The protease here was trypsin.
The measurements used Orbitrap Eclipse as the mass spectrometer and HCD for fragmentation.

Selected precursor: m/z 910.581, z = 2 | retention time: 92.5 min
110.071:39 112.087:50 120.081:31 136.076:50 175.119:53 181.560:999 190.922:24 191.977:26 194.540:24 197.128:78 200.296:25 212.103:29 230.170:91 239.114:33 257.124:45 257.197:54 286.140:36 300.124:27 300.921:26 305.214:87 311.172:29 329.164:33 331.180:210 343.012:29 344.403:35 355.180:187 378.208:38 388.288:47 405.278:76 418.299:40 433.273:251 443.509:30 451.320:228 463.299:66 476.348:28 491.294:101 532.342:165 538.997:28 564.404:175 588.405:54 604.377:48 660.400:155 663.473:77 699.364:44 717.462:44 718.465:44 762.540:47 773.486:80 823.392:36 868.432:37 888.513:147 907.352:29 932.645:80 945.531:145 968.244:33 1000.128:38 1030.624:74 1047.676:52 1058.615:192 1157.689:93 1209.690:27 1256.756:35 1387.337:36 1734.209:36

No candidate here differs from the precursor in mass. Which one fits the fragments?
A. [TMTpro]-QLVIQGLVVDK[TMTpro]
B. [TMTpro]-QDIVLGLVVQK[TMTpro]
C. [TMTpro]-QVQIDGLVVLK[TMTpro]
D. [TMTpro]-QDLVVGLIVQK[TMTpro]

Answer: C
Matched b and y fragment ions: 2 for A, 2 for B, 15 for C and 2 for D.

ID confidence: very strong
Peaks accounted for:
286.140: int(IDG)
305.214: cleaved tag
405.278: a1
433.273: b1
451.320: y1
532.342: b2
564.404: y2
660.400: b3
663.473: y3
762.540: y4
773.486: b4
888.513: b5
932.645: y6
945.531: b6
1030.624: a7
1047.676: y7
1058.615: b7
1157.689: b8
1256.756: b9